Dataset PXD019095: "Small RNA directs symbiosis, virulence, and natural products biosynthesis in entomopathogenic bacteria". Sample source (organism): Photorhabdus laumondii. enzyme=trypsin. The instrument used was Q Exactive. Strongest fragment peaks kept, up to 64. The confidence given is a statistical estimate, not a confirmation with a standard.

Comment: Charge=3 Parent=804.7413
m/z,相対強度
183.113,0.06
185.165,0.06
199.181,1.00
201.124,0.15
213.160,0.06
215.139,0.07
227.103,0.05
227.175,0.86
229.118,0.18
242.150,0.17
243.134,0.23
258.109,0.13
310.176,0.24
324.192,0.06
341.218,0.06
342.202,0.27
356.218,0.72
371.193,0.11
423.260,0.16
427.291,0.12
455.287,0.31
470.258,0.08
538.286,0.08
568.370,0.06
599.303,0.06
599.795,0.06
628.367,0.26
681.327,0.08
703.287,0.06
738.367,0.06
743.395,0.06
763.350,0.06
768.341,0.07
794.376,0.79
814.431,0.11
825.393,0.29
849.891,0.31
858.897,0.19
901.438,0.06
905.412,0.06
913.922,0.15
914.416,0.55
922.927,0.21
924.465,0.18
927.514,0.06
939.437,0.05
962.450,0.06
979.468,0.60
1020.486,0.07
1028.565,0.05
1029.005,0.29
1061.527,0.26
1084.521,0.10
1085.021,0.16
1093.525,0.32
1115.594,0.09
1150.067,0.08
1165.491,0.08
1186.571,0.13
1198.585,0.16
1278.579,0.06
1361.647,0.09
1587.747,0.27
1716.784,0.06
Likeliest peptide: ILEVLQEPEYHHVSAEDLYK
Confidence: 0.99
Other contenders: none found
Formula: C110H166N26O35 | Calculated monoisotopic mass: 2411.2009 Da | Precursor error: +0.5 ppm | Backbone bonds with an ion: 16 of 19 | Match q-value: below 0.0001 | Source protein: Ferric uptake regulation protein (fur, A0A6L9JJE1) | Protein positions: 22-41 | Organism: Photorhabdus laumondii | Observed mass: 2411.202 Da | Stretches of unproven order: P8-E9, A15-E16, Y19-K20
Annotated peaks: y2 (310.18), y3 (423.26), y4 (538.29), y6 (738.37), y7 (825.39), y8 (924.47), y9 (1061.53), y10 (1198.59), y10++ (599.80), y11 (1361.65), y11++ (681.33), y13 (1587.75), y13++ (794.38), y14 (1716.78), y14++ (858.90), y15++ (922.93), y16++ (979.47), y17++ (1029.01), y18++ (1093.53), y19++ (1150.07), b2 (227.18), b3 (356.22), b4 (455.29), b5 (568.37), y14-H2O++ (849.89), y15-H2O++ (913.92), y15-NH3++ (914.42), y17-NH3++ (1020.49), y18-H2O++ (1084.52), a2 (199.18), a4 (427.29), int(VL-CO) (185.17), int(EV-CO) (201.12), int(VL) (213.16), int(LE-CO) (215.14), int(EP) (227.10), int(EV) (229.12), int(LQ) (242.15), int(LE) (243.13), int(QE) (258.11), int(LEV-H2O) (324.19), int(VLQ) (341.22), int(LEV) (342.20), int(LQE) (371.19), int(EVLQ) (470.26), int(PEYHHV) (763.35), y18-H2O++ iso1 (1085.02)